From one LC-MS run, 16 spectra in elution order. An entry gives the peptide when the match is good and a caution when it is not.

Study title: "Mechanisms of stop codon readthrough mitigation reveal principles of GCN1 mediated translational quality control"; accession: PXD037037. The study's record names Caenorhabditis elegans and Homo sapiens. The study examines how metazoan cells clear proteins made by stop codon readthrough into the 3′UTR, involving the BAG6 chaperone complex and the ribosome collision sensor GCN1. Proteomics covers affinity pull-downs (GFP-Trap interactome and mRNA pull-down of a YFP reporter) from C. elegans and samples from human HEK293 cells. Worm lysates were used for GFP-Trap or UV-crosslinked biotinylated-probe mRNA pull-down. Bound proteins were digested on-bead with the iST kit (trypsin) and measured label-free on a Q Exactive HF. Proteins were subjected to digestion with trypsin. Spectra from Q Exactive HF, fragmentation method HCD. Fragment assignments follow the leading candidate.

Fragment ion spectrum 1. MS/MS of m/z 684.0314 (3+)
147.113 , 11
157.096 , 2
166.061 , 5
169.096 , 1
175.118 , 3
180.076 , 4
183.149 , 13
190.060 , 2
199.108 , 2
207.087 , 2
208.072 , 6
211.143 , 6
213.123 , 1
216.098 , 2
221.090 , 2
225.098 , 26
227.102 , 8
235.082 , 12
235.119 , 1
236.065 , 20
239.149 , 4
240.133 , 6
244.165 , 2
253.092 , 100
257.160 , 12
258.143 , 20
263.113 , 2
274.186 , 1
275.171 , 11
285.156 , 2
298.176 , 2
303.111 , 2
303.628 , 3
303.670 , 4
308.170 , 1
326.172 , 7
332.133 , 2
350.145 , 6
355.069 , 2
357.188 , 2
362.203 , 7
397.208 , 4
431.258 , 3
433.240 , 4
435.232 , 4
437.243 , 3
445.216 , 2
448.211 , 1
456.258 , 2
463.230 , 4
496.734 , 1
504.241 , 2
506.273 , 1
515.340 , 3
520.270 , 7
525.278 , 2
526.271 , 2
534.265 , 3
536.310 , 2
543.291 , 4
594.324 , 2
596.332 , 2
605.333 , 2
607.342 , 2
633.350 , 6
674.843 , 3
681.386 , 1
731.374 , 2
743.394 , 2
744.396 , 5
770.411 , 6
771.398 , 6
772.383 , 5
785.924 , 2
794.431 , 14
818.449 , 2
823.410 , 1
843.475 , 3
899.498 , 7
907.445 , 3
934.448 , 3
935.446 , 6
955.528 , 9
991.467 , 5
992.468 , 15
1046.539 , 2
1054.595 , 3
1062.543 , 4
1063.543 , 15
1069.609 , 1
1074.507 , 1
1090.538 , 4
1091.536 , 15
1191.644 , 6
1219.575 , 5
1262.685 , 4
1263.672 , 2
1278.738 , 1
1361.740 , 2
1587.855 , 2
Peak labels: y1 (147.113) | y2 (275.171) | y3 (362.203) | y4 (433.240) | y5 (520.270) | y6 (633.350) | y7 (770.411) | y8 (955.528) | y9 (1054.595) | y10 2+ (596.332) | y11 (1262.685) | y12 2+ (681.386) | y14 (1587.855) | y14 2+ (794.431) | y16 2+ (899.498) | b2 (253.092) | b3 (350.145) | b4 (463.230) | y2-H2O (257.160) | y2-NH3 (258.143) | y14-NH3 2+ (785.924) | b2-H2O (235.082) | b3-H2O (332.133) | b4-H2O (445.216) | a2 (225.098) | a4 (435.232) | PL-CO internal (183.149) | PE-CO internal (199.108) | PL internal (211.143) | SQ internal (216.098) | PE internal (227.102) | HP internal (235.119) | VAH internal (308.170) | PEV internal (326.172) | PEVA internal (397.208) | PEVAH internal (534.265) | PLPEV internal (536.310) | PLPEVA internal (607.342)
Ranked matches: {"DHPLPEVAHVK(cam)HLSASQK": "90%"}
Protein: Cytochrome c oxidase subunit 4 isoform 1, mitochondrial (COX4I1, P13073) | Species: Homo sapiens | Measured neutral mass: 2049.072 Da | Order taken from the database: D1-H2, P5-E6

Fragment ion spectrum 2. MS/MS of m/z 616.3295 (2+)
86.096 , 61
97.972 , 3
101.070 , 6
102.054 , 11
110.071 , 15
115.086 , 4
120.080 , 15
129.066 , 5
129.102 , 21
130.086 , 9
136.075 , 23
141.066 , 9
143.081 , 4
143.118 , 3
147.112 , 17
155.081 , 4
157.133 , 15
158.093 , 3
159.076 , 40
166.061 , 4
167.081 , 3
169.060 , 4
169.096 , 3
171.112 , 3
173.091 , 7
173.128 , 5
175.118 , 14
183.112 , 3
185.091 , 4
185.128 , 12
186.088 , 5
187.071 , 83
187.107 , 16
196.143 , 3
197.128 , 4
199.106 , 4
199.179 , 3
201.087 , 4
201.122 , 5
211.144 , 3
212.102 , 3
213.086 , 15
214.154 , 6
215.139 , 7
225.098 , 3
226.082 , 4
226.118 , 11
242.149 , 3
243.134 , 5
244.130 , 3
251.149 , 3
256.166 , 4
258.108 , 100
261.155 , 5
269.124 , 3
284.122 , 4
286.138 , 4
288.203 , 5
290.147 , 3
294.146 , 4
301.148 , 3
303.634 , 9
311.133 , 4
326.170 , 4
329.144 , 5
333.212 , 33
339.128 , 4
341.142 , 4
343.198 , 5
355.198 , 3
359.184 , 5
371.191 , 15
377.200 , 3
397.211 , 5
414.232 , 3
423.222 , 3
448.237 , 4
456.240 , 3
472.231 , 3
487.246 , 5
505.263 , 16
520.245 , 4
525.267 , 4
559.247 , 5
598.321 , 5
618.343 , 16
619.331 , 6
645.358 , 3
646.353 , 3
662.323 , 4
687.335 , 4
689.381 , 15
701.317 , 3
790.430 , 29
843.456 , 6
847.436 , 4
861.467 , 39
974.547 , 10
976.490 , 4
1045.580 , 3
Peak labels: y1 (147.112) | y2 (333.212) | y3 (448.237) | y4 (505.263) | y5 (618.343) | y6 (689.381) | y7 (790.430) | y8 (861.467) | y9 (974.547) | y10 (1045.580) | b2 (187.071) | b3 (258.108) | b4 (371.191) | y1-H2O (129.102) | y1-NH3 (130.086) | y4-H2O (487.246) | y8-H2O (843.456) | b2-H2O (169.060) | b6-H2O (525.267) | a2 (159.076) | a4 (343.198) | AA-CO internal (115.086) | AA internal (143.081) | LG-CO internal (143.118) | AT-H2O internal (155.081) | AL-CO internal (157.133) | LG internal (171.112) | AT internal (173.091) | AL internal (185.128) | ATA-H2O internal (226.118) | ALG internal (242.149) | ATA internal (244.130) | AAL internal (256.166) | LGD internal (286.138) | imm L/I (86.096)
Ranked matches: {"DAALATALGDK(cm)K": "75%", "something else": "25%"}
Measured neutral mass: 1230.644 Da

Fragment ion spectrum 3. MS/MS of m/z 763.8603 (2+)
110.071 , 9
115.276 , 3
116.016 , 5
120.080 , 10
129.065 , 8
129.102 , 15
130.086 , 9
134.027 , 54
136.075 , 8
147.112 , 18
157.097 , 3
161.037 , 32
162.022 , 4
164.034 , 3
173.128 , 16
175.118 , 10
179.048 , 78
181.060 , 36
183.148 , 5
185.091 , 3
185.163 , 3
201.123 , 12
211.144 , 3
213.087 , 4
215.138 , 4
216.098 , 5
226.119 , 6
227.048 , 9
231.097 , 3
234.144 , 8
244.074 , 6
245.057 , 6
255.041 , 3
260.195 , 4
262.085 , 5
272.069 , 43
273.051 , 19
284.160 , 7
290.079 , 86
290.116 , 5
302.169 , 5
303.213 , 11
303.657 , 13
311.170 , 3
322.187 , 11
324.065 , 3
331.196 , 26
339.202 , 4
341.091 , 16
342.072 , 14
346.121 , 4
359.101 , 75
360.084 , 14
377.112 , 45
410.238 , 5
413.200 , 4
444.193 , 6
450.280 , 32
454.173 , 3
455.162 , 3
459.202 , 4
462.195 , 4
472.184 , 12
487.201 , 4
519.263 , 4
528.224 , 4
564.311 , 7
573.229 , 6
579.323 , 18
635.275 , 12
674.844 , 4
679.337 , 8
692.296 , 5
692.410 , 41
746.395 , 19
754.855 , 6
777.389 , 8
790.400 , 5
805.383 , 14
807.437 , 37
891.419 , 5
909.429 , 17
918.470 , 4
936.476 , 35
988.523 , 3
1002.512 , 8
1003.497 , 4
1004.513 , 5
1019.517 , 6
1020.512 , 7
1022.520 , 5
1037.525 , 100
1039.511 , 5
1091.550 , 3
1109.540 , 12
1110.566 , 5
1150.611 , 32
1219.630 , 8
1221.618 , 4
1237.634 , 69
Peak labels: y1 (147.112) | y2 (303.213) | y3 (450.280) | y4 (579.323) | y5 (692.410) | y6 (807.437) | y7 (936.476) | y8 (1037.525) | y8 2+ (519.263) | y9 (1150.611) | y10 (1237.634) | b2 (290.079) | b3 (377.112) | y1-H2O (129.102) | y1-NH3 (130.086) | y6-NH3 (790.400) | y7-H2O (918.470) | y8-H2O (1019.517) | y10-H2O (1219.630) | y11-H2O 2+ (674.844) | b2-H2O (272.069) | b2-NH3 (273.051) | b3-H2O (359.101) | b3-NH3 (360.084) | b4-H2O (472.184) | b5-H2O (573.229) | a2 (262.085) | parent-H2O 2+ (754.855) | SL-CO internal (173.128) | SL internal (201.123) | TE-H2O internal (213.087) | LT internal (215.138) | TE internal (231.097) | SLT-H2O internal (284.160) | SLT internal (302.169) | TED internal (346.121) | EDLE internal (487.201) | imm F (120.080)
Ranked matches: {"C(cam)Q(deam)SLTEDLEFRK": "99%"}
Protein: Lamin-B1 (LMNB1, P20700) | Species: Homo sapiens | Measured neutral mass: 1525.706 Da | Order taken from the database: C1-Q2

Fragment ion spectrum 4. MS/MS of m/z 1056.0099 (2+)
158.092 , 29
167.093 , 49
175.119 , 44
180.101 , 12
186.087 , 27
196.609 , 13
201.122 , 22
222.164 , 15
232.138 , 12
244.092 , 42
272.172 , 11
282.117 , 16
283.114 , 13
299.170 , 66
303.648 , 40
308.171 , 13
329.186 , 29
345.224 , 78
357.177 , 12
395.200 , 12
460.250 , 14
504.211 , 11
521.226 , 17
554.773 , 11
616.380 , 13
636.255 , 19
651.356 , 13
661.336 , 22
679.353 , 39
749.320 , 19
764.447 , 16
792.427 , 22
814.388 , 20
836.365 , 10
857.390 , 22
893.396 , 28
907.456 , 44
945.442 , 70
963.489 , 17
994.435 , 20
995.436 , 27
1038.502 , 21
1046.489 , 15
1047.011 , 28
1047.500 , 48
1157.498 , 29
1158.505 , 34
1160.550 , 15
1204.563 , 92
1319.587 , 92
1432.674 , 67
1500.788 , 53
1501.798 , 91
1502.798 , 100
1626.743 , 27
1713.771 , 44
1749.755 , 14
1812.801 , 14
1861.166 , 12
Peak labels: y1 (175.119) | y2 (232.138) | y3 (345.224) | y4 (460.250) | y6 (749.320) | y8 (945.442) | y9 (1046.489) | y11 (1204.563) | y12 (1319.587) | y13 (1432.674) | y14 (1626.743) | y15 (1713.771) | y15 2+ (857.390) | y17 2+ (963.489) | b2 (186.087) | b3 (299.170) | b6 (679.353) | b7 (792.427) | b8 (907.456) | b6-H2O (661.336) | b16-NH3 (1749.755) | a2 (158.092) | a6 (651.356) | parent-H2O 2+ (1047.011) | parent-NH3 2+ (1047.500) | SH(cam) internal (282.117) | H(cam)L internal (308.171) | GTTP internal (357.177) | SH(cam)L internal (395.200)
Ranked matches: {"NALVSH(cam)LDGTTPVC(cam)EDIGR": "90%"}
Protein: Cytochrome b-c1 complex subunit 1, mitochondrial (UQCRC1, P31930) | Species: Homo sapiens | Measured neutral mass: 2110.005 Da | Order taken from the database: N1-A2, G9-T10, P12-V13, C14-E15

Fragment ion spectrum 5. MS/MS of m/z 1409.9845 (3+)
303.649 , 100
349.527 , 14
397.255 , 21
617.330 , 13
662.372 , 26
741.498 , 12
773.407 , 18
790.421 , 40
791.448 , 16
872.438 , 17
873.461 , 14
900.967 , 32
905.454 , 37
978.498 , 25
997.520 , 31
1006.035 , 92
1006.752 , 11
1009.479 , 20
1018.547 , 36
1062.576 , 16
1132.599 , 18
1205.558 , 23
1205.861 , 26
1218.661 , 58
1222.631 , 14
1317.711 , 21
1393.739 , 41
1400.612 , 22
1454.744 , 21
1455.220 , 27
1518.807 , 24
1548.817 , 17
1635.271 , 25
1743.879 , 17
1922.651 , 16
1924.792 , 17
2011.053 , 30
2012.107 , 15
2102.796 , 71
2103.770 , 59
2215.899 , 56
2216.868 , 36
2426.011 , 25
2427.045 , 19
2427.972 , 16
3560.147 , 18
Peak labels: y3 (397.255) | y5 (662.372) | y6 (790.421) | y7 (905.454) | y8 (1018.547) | y10 (1218.661) | y11 (1317.711) | y13 (1518.807) | y15 (1743.879) | y16 2+ (900.967) | y18 (2011.053) | y18 2+ (1006.035) | y19 2+ (1062.576) | y26 2+ (1454.744) | b20 (2102.796) | b21 (2215.899) | b23 (2426.011) | y6-NH3 (773.407) | y18-NH3 2+ (997.520)
Ranked matches: {"GAAEEEQQDSGSEPRGDEDDIPLGPQSNVSLLDQHQHLK picked at isotope +2": "80%", "something else": "20%"}
Measured neutral mass: 4226.932 Da (M+2 peak)

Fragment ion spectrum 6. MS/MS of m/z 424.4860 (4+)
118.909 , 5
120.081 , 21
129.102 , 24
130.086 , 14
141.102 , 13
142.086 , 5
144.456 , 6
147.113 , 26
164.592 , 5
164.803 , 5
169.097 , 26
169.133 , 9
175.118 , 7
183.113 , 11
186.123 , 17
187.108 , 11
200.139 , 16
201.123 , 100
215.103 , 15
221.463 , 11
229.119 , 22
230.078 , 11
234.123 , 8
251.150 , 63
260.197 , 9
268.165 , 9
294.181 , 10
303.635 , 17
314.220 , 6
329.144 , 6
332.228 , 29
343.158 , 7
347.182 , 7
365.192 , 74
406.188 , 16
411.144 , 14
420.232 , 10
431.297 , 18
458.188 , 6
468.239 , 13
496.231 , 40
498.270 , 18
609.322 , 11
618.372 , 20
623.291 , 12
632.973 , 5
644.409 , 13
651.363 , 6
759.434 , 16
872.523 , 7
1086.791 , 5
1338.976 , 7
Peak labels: y1 (147.113) | y2 (332.228) | y3 (431.297) | y5 (644.409) | y6 (759.434) | y7 (872.523) | b2 (251.150) | b3 (365.192) | b4 (496.231) | b5 (609.322) | y1-H2O (129.102) | y1-NH3 (130.086) | y2-H2O (314.220) | b3-H2O (347.182) | a4 (468.239) | parent-NH3 4+ (420.232) | DNV internal (329.144) | LDN internal (343.158) | DLDN internal (458.188)
Ranked matches: {"LHNMIVDLDNVVK(cam)K": "90%"}
Protein: MICOS complex subunit MIC60 (IMMT, Q16891) | Species: Homo sapiens | Measured neutral mass: 1693.915 Da | Order taken from the database: L1-H2, V6-D7, N10-V11

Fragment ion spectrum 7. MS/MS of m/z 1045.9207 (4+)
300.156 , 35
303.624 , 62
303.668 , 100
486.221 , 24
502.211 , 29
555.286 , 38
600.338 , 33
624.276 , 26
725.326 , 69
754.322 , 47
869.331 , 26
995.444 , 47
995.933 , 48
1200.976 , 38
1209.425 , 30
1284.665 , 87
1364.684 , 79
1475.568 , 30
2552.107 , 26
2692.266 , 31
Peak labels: y6 (754.322) | y22 2+ (1200.976) | b3 (300.156) | b5 (502.211)
Ranked matches: {"GELSDLGAEDGWTMDAEADHSGGSDRNSM(ox)DSVDSC(cam)C(cam)SLK picked at isotope +3": "55%", "something else": "45%"}
Measured neutral mass: 4179.654 Da (M+3 peak)

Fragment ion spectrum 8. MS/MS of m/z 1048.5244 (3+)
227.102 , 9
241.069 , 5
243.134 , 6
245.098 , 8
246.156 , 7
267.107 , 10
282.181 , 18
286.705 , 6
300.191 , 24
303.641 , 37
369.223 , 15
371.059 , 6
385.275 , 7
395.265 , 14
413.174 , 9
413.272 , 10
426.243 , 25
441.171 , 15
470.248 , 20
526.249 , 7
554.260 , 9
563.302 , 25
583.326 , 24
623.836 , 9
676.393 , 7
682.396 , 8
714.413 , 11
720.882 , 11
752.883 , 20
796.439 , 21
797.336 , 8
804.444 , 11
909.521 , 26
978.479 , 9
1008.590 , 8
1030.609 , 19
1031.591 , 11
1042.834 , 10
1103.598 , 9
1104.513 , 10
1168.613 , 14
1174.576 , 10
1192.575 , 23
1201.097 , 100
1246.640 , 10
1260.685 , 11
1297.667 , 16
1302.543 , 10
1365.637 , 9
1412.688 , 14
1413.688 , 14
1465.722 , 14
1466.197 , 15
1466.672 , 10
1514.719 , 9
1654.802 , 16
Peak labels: y2 (246.156) | y4 (470.248) | y5 (583.326) | y6 (682.396) | y7 (796.439) | y8 (909.521) | y9 (1008.590) | y10 (1168.613) | y11 (1297.667) | y12 (1412.688) | y14 (1654.802) | y20 2+ (1201.097) | y23 2+ (1365.637) | y25 2+ (1465.722) | b3 (300.191) | b4 (413.272) | b11 (1246.640) | b11 2+ (623.836) | y20-NH3 2+ (1192.575) | y24-NH3 2+ (1413.688) | b3-H2O (282.181) | b4-H2O (395.265) | IE internal (243.134)
Ranked matches: {"VLSLVDDPRNHIENQDEC(cam)VLNVISHAR picked at isotope +1": "99%"}
Protein: Large ribosomal subunit protein mL37 (MRPL37, Q9BZE1) | Species: Homo sapiens | Measured neutral mass: 3142.551 Da (M+1 peak) | Order taken from the database: V1-L2, V5-D7, P8-H11, I12-E13, N14-Q15, S24-H25, A26-R27

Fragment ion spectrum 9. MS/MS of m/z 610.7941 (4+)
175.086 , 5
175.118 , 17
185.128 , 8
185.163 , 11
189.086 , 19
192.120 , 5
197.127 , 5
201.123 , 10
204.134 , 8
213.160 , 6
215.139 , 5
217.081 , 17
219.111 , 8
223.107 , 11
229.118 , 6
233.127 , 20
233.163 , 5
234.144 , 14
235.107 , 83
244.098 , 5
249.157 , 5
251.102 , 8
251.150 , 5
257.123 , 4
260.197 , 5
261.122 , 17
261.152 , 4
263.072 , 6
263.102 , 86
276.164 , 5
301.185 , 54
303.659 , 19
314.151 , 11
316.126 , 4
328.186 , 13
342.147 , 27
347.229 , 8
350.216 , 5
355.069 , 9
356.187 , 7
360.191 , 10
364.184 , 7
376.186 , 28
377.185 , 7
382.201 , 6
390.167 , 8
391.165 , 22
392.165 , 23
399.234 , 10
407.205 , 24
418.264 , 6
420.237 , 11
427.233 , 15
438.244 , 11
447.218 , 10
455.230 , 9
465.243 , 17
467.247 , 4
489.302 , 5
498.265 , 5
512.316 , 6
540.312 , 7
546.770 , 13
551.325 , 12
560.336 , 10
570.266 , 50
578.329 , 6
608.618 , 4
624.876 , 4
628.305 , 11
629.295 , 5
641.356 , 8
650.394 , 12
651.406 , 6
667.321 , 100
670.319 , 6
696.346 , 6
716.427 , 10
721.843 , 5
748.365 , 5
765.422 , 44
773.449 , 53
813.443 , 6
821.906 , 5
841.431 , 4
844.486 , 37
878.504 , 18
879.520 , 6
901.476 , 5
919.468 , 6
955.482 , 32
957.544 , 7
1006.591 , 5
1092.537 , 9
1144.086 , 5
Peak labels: y1 (175.118) | y2 (276.164) | y3 (407.205) | y4 (570.266) | y5 (667.321) | b3 (399.234) | b4 (512.316) | b5 (641.356) | b7 (841.431) | b8 (955.482) | b9 (1092.537) | b9 2+ (546.770) | b10 2+ (628.305) | y6-NH3 2+ (391.165) | b3-NH3 (382.201) | a7 (813.443) | MPY internal (392.165)
Ranked matches: {"RLEIEAENHYWLSMPYMTR picked at isotope +1": "99%"}
Protein: Large ribosomal subunit protein mL63 (MRPL57, Q9BQC6) | Species: Homo sapiens | Measured neutral mass: 2439.147 Da (M+1 peak) | Order taken from the database: R1-E3, A6-E7, W11-M14

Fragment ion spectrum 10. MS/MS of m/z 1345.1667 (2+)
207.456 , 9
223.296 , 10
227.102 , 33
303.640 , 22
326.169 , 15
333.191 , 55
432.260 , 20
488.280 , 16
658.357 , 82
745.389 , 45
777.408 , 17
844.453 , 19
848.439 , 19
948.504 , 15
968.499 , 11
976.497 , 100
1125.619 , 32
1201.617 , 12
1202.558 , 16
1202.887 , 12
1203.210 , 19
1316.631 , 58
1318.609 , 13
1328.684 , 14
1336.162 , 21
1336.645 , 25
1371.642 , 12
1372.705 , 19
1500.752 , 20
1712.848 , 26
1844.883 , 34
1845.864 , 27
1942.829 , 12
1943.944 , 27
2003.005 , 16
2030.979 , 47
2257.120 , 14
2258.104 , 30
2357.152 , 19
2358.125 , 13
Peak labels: y2 (333.191) | y3 (432.260) | y5 (658.357) | y6 (745.389) | y7 (844.453) | y12 (1372.705) | y15 (1712.848) | b6 (777.408) | b7 (848.439) | b8 (976.497) | b10 (1201.617) | b11 (1316.631) | b13 (1500.752) | b16 (1844.883) | b17 (1943.944) | b18 (2030.979) | b20 (2257.120) | a8 (948.504) | parent-NH3 2+ (1336.162) | PE internal (227.102) | PEV internal (326.169)
Ranked matches: {"RLASYWAQPQDALSQEVSPEVWK picked at isotope +1": "99%"}
Protein: Acylglycerol kinase, mitochondrial (AGK, Q53H12) | Species: Homo sapiens | Measured neutral mass: 2688.319 Da (M+1 peak) | Order taken from the database: R1-W6, P9-Q10, A12-L13, S14-E16, P19-E20, W22-K23

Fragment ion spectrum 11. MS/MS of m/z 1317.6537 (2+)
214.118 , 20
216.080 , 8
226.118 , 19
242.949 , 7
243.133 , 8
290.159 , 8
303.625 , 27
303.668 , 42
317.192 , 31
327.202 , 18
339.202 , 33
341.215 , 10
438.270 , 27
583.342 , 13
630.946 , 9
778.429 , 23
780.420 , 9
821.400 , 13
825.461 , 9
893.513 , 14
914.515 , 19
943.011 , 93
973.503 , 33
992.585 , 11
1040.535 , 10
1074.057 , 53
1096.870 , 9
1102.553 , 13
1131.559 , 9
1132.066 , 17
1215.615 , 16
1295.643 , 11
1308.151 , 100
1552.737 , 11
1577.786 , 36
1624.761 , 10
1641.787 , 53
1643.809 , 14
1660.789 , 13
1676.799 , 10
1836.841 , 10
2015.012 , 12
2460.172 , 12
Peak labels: y3 (317.192) | y10 (973.503) | y11 (1102.553) | y12 (1215.615) | y15 2+ (778.429) | y18 2+ (943.011) | y20 2+ (1074.057) | y21 2+ (1131.559) | b2 (243.133) | b14 (1660.789) | parent-H2O 2+ (1308.151) | y21 2+ 13C (1132.066)
Ranked matches: {"EIEDFDSLEALRLEGNTVGVEAAR picked at isotope +1": "90%"}
Protein: Ran GTPase-activating protein 1 (RANGAP1, P46060) | Species: Homo sapiens | Measured neutral mass: 2633.293 Da (M+1 peak) | Order taken from the database: E1-I2, F5-D6, S7-E9, A10-R12, G15-E21, A22-R24

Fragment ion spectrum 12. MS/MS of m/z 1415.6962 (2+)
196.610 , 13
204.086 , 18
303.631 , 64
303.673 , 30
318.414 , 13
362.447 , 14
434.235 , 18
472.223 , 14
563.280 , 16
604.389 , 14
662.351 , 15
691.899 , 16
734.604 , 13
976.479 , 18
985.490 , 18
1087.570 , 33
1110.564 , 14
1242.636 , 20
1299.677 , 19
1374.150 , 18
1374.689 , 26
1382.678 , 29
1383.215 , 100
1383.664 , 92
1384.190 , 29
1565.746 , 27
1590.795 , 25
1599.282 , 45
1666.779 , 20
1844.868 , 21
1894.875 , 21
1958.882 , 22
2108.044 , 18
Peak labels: y4 (434.235) | y5 (563.280) | y6 (662.351) | y10 (1087.570) | y17 (1958.882) | b9 (985.490) | y14-CH4SO (1565.746)
Ranked matches: {"WGDSVLLVDLTHEEM(ox)PQSIVEATSR picked at isotope +2": "90%"}
Protein: Large ribosomal subunit protein uL4m (MRPL4, Q9BYD3) | Species: Homo sapiens | Measured neutral mass: 2829.378 Da (M+2 peak) | Order taken from the database: W1-V8, L10-M15, P16-I19, A22-R25

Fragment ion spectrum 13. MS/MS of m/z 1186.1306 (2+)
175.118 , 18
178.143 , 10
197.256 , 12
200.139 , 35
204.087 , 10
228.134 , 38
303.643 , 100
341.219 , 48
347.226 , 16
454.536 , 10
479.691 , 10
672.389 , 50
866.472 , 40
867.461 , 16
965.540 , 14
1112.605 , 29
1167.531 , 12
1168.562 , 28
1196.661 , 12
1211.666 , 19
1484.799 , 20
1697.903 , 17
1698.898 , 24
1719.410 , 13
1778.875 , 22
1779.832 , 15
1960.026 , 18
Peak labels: y3 (347.226) | y6 (672.389) | y8 (866.472) | y9 (965.540) | y10 (1112.605) | y11 (1211.666) | y13 (1484.799) | y16 (1697.903) | b2 (228.134) | b3 (341.219) | b17 (1698.898) | b18-NH3 (1778.875) | a2 (200.139)
Ranked matches: {"NLLAGGFGGVC(cam)LVFVGHPLDTVK picked at isotope +1": "90%"}
Protein: Mitochondrial carnitine/acylcarnitine carrier protein (SLC25A20, O43772) | Species: Homo sapiens | Measured neutral mass: 2370.247 Da (M+1 peak) | Order taken from the database: N1-L2, A4-F7, G8-V10, C11-L12, G16-H17, P18-D20, T21-K23

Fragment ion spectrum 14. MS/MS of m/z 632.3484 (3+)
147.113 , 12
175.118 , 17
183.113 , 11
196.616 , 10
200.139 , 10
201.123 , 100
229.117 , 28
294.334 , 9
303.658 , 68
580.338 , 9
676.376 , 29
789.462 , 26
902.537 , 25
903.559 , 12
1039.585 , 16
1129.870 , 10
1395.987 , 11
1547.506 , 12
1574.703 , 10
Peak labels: y1 (175.118) | y6 (676.376) | y7 (789.462) | y8 (902.537) | y9 (1039.585) | b2 (229.117) | a2 (201.123)
Ranked matches: {"DLENLGLTHLIGSPFLR": "90%"}
Measured neutral mass: 1894.023 Da | Order taken from the database: D1-L2, E3-T8, G12-L16

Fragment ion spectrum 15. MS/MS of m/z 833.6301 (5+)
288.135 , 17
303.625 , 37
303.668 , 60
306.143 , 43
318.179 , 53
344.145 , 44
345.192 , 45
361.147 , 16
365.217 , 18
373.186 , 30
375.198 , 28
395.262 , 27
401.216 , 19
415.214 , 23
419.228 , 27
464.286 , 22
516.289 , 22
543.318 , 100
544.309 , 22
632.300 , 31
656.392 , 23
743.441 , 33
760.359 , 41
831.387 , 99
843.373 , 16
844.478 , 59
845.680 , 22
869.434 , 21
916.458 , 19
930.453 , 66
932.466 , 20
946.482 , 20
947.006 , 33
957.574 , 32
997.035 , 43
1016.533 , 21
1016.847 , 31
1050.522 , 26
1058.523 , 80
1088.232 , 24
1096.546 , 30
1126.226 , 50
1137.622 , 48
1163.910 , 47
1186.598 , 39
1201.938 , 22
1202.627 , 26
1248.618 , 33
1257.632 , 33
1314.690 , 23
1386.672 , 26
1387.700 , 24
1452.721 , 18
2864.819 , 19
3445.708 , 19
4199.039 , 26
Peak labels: y3 (375.198) | y5 (632.300) | y6 (760.359) | y7 (831.387) | y8 (930.453) | y9 (1058.523) | y10 (1186.598) | y11 (1257.632) | y12 (1386.672) | y22 2+ (1248.618) | y27 3+ (1016.533) | y30 3+ (1126.226) | y31 3+ (1163.910) | b4-H2O (373.186) | TFG-H2O internal (288.135) | TFG internal (306.143) | FGL internal (318.179) | LDD internal (344.145) | DVSL internal (415.214) | TFGL internal (419.228)
Ranked matches: {"AATFGLILDDVSLTHLTFGKEFTEAVEAKQVAQQEAER picked at isotope +1": "90%"}
Protein: Prohibitin 1 (PHB1, P35232) | Species: Homo sapiens | Measured neutral mass: 4163.114 Da (M+1 peak) | Order taken from the database: A1-I7, D9-V11, S12-L16, T17-V26, Q34-E35, A36-R38

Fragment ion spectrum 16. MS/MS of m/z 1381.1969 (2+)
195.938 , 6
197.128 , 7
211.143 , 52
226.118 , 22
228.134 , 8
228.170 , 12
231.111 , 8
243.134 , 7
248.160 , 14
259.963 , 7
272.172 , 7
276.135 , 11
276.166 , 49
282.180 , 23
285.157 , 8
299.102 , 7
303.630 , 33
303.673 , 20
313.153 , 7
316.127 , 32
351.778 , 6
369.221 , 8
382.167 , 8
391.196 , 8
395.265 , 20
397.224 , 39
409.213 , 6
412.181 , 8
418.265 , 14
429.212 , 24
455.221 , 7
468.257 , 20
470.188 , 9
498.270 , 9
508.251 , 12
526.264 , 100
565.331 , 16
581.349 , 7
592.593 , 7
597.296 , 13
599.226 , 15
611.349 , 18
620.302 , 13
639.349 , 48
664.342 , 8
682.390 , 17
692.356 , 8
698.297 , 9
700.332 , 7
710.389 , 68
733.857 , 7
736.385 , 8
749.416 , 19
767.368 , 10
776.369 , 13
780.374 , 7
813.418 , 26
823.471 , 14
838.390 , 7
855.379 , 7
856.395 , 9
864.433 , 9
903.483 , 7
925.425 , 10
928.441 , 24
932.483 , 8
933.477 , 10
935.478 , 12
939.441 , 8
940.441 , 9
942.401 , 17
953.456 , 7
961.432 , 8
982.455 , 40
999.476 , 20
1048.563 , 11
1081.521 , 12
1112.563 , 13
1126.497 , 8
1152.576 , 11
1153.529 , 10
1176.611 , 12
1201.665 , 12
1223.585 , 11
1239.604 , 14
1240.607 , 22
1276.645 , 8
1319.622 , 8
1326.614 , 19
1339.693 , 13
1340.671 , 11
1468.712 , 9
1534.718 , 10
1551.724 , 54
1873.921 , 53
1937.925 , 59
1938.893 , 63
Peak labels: y2 (248.160) | y4 (418.265) | y5 (565.331) | y7 (813.418) | y8 (928.441) | y9 (999.476) | y10 (1112.563) | y11 (1240.607) | y12 (1339.693) | y17 (1937.925) | b3 (282.180) | b4 (395.265) | b5 (581.349) | b6 (710.389) | b7 (823.471) | y7-CH4SO (749.416) | y9-CH4SO (935.478) | y9-NH3 (982.455) | y10-CH4SO (1048.563) | y11-NH3 (1223.585) | y17-CH4SO (1873.921) | y19-H2O 2+ (1081.521) | a6 (682.390) | PLW internal (397.224) | LWE internal (429.212) | PDQE internal (470.188) | PLWE internal (526.264) | PDQEE internal (599.226) | PLWEL internal (639.349) | PDQEEV internal (698.297)
Ranked matches: {"AIPLWELPDQEEVQLADTM(ox)FGLTK picked at isotope +1": "98%"}
Protein: Twinkle mtDNA helicase (TWNK, Q96RR1) | Species: Homo sapiens | Measured neutral mass: 2760.379 Da (M+1 peak) | Order taken from the database: A1-P3, P8-E12, T18-M19, G21-L22, T23-K24